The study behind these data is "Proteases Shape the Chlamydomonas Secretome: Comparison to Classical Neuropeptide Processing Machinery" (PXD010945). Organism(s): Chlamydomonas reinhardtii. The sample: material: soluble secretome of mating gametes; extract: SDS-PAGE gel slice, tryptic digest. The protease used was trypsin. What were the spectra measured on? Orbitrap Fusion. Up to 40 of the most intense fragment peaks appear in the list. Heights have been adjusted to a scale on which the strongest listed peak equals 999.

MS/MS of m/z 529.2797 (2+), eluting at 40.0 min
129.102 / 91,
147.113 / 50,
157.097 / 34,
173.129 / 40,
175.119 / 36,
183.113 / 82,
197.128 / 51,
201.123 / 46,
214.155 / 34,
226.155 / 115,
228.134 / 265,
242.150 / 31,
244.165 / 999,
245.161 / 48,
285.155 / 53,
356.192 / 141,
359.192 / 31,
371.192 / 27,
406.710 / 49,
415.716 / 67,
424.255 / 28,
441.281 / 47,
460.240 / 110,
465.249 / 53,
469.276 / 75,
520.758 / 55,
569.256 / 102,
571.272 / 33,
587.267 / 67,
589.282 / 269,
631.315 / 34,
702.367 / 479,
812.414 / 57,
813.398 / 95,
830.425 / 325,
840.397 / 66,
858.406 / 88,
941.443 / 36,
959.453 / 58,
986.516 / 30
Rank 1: AGVQIETDPK, 99%
Mods: none
Formula: C45H76N12O17
Calculated mass: 1056.5451 Da
Matched intensity: 81%
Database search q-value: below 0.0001
Neutral mass: 1056.545 Da
Stretches of unproven order: none
Peak labels: 147.113 y1, 244.165 y2, 359.192 y3, 460.240 y4, 589.282 y5, 702.367 y6, 830.425 y7, 415.716 y7²⁺, 465.249 y8²⁺, 986.516 y9, 228.134 b3, 356.192 b4, 469.276 b5, 129.102 y1-H2O, 226.155 y2-H2O, 571.272 y5-H2O, 812.414 y7-H2O, 813.398 y7-NH3, 406.710 y7-H2O²⁺, 441.281 a5, 157.097 int GV, 214.155 int QI-CO, 242.150 int QI, 285.155 int GVQ, 371.192 int QIE